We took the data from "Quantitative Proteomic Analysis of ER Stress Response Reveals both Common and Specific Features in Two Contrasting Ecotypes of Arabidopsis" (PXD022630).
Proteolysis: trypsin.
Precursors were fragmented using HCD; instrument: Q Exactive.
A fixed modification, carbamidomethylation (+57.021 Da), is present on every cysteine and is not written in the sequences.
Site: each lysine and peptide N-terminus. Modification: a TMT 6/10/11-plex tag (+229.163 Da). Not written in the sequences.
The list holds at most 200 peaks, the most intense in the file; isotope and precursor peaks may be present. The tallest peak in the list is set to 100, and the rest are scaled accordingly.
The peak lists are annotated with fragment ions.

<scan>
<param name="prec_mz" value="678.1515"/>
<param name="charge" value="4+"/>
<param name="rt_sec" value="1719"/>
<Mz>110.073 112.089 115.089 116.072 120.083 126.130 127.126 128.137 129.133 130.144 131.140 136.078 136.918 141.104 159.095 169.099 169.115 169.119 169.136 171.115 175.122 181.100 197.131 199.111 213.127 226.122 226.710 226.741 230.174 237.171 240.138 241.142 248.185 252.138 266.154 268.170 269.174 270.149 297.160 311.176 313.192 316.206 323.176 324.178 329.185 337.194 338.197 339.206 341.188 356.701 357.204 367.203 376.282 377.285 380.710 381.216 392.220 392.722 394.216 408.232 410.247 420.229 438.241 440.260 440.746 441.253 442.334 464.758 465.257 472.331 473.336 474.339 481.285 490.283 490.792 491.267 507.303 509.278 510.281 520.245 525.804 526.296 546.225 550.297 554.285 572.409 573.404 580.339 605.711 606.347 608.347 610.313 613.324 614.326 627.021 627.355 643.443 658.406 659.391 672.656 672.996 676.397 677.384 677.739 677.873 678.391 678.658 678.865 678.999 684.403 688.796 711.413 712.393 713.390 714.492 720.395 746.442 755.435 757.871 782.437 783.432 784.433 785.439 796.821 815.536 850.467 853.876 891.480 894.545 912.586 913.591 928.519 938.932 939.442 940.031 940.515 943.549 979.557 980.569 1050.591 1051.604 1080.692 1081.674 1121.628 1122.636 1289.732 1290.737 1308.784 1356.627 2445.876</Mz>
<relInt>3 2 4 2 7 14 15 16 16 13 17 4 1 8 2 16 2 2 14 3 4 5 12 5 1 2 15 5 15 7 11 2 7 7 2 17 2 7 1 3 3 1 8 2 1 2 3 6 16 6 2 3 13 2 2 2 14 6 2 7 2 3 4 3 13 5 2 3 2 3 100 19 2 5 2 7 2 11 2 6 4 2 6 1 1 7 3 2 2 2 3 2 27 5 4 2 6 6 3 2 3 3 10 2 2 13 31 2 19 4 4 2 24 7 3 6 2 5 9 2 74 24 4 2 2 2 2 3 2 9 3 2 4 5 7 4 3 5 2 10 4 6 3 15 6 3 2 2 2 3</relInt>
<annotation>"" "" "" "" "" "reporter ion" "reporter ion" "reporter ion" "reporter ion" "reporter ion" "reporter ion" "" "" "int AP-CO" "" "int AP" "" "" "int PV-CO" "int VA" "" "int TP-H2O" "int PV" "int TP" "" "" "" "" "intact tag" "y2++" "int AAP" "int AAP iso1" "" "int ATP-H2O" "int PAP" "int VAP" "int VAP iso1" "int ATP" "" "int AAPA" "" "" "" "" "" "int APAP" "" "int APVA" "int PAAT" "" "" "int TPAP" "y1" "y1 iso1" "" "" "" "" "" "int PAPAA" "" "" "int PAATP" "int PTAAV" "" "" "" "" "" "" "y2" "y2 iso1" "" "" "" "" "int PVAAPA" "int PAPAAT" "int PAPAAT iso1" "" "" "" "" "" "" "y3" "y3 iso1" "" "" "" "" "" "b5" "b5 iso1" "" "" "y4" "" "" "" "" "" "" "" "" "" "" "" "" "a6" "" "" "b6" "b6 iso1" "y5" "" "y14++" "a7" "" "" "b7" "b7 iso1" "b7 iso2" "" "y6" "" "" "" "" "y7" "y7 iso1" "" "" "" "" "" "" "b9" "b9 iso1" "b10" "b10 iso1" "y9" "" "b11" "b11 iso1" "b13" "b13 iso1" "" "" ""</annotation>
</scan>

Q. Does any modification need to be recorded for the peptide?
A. No, none.

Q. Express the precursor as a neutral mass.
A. 2708.577 Da, which is the difference m/z − 1.00728 multiplied by 4.

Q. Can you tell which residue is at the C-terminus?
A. Lysine [K].

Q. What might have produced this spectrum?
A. GPGGDVAPVAAPAPAATPAPTAAVPK [confident, 99%]

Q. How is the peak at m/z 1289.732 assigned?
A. m/z 1289.732 is labelled b13, which refers to the first 13 residues (GPGGDVAPVAAPA), charge 1+.

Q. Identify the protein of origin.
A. Large ribosomal subunit protein eL19x (RPL19A, Q9SRX2), residues 184 to 209 (shared; other genes: 1).

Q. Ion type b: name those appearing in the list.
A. b5, b6, b7, b9, b10, b11 and b13.

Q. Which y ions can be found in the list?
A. y1, y2, y3, y4, y5, y6, y7, y9 and y14.